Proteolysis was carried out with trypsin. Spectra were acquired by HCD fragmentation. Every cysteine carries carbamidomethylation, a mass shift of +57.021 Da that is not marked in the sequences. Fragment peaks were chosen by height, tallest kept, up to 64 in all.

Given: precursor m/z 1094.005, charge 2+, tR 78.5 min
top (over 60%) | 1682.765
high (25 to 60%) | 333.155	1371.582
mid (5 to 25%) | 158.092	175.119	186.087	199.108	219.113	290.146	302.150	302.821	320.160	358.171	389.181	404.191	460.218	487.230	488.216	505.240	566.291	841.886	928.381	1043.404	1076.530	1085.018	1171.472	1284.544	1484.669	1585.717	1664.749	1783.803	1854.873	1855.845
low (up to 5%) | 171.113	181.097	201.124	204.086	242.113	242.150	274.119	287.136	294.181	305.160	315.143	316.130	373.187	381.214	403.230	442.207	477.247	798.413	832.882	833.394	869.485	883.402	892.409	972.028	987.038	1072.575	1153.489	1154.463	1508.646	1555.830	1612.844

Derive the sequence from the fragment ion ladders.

The precursor at m/z 1094.005 with charge 2+ has a neutral mass of 2185.995 Da.

The y ladder begins at 19.018 (water plus a proton) and is read from the C-terminus:
y1 175.119: +156.101 = R
y2 290.146: +115.027 = D
y3 403.230: +113.084 = L/I
y4 566.291: +163.061 = Y
y ion 928.381: +362.090 = a gap, not read here
y ion 1043.404: +115.023 = D
y ion 1171.472: +128.068 = Q
y ion 1284.544: +113.072 = L/I
y ion 1371.582: +87.038 = S
y ion 1484.669: +113.087 = L/I
y ion 1585.717: +101.048 = T
y ion 1682.765: +97.048 = P
y ion 1783.803: +101.038 = T
From the last y ion to the whole peptide (MH+): 403.20 = a gap, not read here

b ladder (N-terminus first), start = proton (1.007):
b2 186.087: +185.080 = a gap consistent with A + N, or G + Q
b3 333.155: +147.068 = F
b4 404.191: +71.036 = A
b5 505.240: +101.049 = T

Partial sequence: {185.080}FATPTLSLQD{362.090}YLDR. Read L as L or I.

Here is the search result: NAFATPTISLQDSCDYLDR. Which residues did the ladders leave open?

Gap 185.080 -> NA (185.080)
Gap 362.090 -> SC[Carbamidomethyl]D (362.090)
Total: 2185.995 Da calculated, 2185.995 Da from the precursor.

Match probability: 99%
Peak identities:
* 175.119 = y1
* 290.146 = y2
* 403.230 = y3
* 566.291 = y4
* 928.381 = y7
* 1043.404 = y8
* 1171.472 = y9
* 1284.544 = y10
* 1371.582 = y11
* 1484.669 = y12
* 1585.717 = y13
* 1682.765 = y14
* 841.886 = y14++
* 1783.803 = y15
* 892.409 = y15++
* 1854.873 = y16
* 186.087 = b2
* 333.155 = b3
* 404.191 = b4
* 505.240 = b5
* 1664.749 = y14-H2O
* 832.882 = y14-H2O++
* 883.402 = y15-H2O++
* 315.143 = b3-H2O
* 316.130 = b3-NH3
* 487.230 = b5-H2O
* 488.216 = b5-NH3
* 798.413 = b8-H2O
* 158.092 = a2
* 305.160 = a3
* 477.247 = a5
* 171.113 = int TP-CO
* 181.097 = int TP-H2O
* 199.108 = int TP
* 201.124 = int IS
* 219.113 = int AF
* 242.150 = int LQ
* 302.150 = int FAT-H2O
* 320.160 = int FAT